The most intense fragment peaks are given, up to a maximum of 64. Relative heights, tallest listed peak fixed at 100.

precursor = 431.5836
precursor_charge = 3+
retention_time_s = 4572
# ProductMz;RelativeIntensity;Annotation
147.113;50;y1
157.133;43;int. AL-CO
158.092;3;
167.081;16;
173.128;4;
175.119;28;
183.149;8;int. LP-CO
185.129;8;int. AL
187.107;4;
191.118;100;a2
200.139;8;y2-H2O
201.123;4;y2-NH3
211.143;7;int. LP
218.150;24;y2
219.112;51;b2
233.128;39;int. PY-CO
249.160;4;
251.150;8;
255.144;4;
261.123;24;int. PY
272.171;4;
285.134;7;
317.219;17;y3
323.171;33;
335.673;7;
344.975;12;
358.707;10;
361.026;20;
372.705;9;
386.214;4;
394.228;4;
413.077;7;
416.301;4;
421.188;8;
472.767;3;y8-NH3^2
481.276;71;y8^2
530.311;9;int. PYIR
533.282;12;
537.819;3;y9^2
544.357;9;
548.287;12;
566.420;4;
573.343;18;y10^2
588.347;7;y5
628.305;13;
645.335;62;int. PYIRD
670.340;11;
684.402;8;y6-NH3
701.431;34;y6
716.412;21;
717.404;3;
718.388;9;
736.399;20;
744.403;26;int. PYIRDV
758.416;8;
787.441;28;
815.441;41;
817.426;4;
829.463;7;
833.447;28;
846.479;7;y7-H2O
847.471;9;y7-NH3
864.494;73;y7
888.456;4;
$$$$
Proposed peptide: FALPYIRDVAK
P(correct): 99%
Other candidates: n/a
PTMs: none
Chemical formula: C62H97N15O15
Precursor error: +0.1 ppm
Matched intensity: 62%
Backbone bonds with an ion: 9 of 10
Protein match: Uroporphyrinogen decarboxylase (UROD, A0A3Q2I0X0)
Protein positions: 324-334
Observed mass: 1291.729 Da
Residues the ladder does not order: R7-D8

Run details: The sample was obtained from Equus caballus. enzyme=trypsin. The method of fragmentation was HCD.